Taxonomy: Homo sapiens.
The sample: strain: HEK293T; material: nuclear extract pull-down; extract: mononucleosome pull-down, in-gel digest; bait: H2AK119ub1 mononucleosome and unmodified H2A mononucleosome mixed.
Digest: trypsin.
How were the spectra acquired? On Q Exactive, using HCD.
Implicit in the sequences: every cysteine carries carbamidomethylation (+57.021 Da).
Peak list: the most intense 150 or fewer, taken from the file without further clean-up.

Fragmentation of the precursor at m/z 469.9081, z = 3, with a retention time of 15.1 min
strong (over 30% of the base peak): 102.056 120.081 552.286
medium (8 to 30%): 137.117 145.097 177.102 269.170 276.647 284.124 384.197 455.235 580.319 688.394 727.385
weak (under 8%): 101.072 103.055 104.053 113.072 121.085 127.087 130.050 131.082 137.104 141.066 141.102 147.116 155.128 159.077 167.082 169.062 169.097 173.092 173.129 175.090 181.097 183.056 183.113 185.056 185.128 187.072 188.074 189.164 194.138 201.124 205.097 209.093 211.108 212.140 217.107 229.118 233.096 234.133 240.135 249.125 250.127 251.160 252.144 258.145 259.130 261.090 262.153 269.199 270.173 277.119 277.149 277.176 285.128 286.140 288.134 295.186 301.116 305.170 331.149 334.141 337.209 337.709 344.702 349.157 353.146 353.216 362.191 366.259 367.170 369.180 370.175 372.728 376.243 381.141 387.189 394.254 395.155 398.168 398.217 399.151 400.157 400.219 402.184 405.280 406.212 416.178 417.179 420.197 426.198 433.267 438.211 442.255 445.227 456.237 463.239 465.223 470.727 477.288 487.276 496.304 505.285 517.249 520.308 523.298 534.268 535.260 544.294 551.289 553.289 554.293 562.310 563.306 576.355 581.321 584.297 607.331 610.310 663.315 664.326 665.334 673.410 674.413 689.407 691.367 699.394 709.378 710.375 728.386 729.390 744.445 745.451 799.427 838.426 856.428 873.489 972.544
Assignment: K(+8)GTVEGFEPADNK(+8)
Match confidence: almost certain
Chemical formula: C48[13C]12H94N12[15N]4O22
Error: +0.9 ppm
Cleavages seen: 11 of 12
Protein's organism: Homo sapiens
Observed mass: 1406.702 Da
Order not shown by the fragments: K1-G2
Peak annotations: 102.056 = Imm-E, 120.081 = Imm-F, 121.085 = Imm-F+i, 131.082 = int(GT-CO), 137.117 = y1-H2O, 141.066 = int(GT-H2O), 141.102 = int(PA-CO), 155.128 = y1, 159.077 = int(GT), 169.062 = int(EG-H2O), 169.097 = int(PA), 173.129 = int(TV-CO), 177.102 = int(GF-CO), 183.113 = int(TV-H2O), 187.072 = int(EG), 188.074 = int(EG)+i, 194.138 = b2, 201.124 = int(TV), 205.097 = int(GF), 211.108 = int(VE-H2O), 229.118 = int(VE), 240.135 = int(GTV-H2O), 249.125 = int(FE-CO), 251.160 = y2-H2O, 252.144 = y2-NH3, 258.145 = int(GTV), 262.153 = b5^2, 269.170 = y2, 270.173 = y2+i, 276.647 = y5^2, 277.119 = int(FE), 277.149 = y5^2+i, 277.176 = b3-H2O, 284.124 = int(PAD), 285.128 = int(PAD)+i, 286.140 = int(VEG), 295.186 = b3, 301.116 = int(ADN), 334.141 = int(EGF), 366.259 = a4, 367.170 = y3-NH3, 376.243 = b4-H2O, 384.197 = y3, 387.189 = int(GTVE), 394.254 = b4, 398.168 = int(PADN), 438.211 = y4-NH3, 455.235 = y4, 456.237 = y4+i, 505.285 = b5-H2O, 523.298 = b5, 535.260 = y5-NH3, 552.286 = y5, 553.289 = y5+i, 554.293 = y5+2i, 562.310 = b6-H2O, 580.319 = b6, 581.321 = b6+i, 663.315 = y6-H2O, 699.394 = a7, 709.378 = b7-H2O, 710.375 = b7-H2O+i, 727.385 = b7, 728.386 = b7+i, 729.390 = b7+2i, 838.426 = b8-H2O, 856.428 = b8